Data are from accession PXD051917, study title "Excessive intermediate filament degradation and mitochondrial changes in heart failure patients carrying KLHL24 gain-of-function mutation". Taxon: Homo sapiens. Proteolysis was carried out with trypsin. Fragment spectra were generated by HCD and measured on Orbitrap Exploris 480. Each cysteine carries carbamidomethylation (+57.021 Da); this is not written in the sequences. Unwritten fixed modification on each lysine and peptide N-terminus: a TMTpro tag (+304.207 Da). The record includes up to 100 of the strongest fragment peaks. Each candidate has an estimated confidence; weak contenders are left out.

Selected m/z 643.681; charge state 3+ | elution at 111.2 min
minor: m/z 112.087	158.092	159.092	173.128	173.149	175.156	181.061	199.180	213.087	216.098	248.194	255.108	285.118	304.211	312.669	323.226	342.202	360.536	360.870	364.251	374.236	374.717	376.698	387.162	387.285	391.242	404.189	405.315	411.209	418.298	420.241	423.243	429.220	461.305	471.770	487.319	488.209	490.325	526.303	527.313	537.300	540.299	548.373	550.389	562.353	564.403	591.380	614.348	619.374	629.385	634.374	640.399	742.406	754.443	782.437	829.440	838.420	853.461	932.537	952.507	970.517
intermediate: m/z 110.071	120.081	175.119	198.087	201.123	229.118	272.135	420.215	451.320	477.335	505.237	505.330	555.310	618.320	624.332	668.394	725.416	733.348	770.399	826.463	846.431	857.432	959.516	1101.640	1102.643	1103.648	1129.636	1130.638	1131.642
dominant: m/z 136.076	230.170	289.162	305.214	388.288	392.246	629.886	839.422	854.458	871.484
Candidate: SYSQSILLDLTDNR (confidence 99%)
Formula: C77[13C]7H138N20[15N]2O29
Calculated mass: 1928.0176 Da
Backbone bonds with an ion: 12 of 13
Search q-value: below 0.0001
Protein match: CD109 antigen (CD109, Q6YHK3)
Protein positions: 859-872
Protein's organism: Homo sapiens
Annotation: 112.087 = imm(R-17); 136.076 = imm(Y); 158.092 = y1-17; 175.119 = y1; 272.135 = y2-17; 289.162 = y2; 305.214 = tag ion; 342.202 = int LLD; 364.251 = a1; 387.162 = y3-17; 392.246 = b1; 404.189 = y3; 488.209 = y4-17; 505.237 = y4; 527.313 = a2; 537.300 = b2-18; 555.310 = b2; 614.348 = a3; 618.320 = y5; 624.332 = b3-18; 733.348 = y6; 742.406 = a4; 770.399 = b4; 829.440 = a5; 839.422 = b5-18; 846.431 = y7; 857.432 = b5; 952.507 = b6-18; 959.516 = y8; 970.517 = b6